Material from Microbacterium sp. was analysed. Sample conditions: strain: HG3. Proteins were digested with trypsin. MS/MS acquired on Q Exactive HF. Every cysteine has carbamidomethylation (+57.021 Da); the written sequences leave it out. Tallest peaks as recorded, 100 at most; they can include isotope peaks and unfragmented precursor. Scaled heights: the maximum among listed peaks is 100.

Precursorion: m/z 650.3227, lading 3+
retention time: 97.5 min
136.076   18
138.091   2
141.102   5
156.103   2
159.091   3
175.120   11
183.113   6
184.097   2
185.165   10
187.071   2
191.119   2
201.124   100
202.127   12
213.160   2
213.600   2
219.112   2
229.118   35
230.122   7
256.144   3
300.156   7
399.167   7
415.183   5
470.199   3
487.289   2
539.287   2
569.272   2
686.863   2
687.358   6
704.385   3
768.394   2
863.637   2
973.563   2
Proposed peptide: DLADYPWDAVVPFRER
Conf.: 90%
Elemental formula: C90H129N23O26; Calculated monoisotopic mass: 1947.9479 Da; Precursor error: -0.8 ppm; Share of listed intensity explained: 82%; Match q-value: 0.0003; Order not fixed by the main ion series: D1-L2, Y5-D8, A9-V11, P12-E15
Ions assigned:
mz,ion
136.076,imm(Y)
159.091,imm(W)
175.120,y1
187.071,int(AD)
201.124,a2
202.127,a2 iso1
229.118,b2
230.122,b2 iso1
300.156,b3
399.167,int(PWD)
415.183,b4
487.289,y8++
569.272,int(PWDAV)
687.358,y5-NH3
704.385,y5
973.563,y8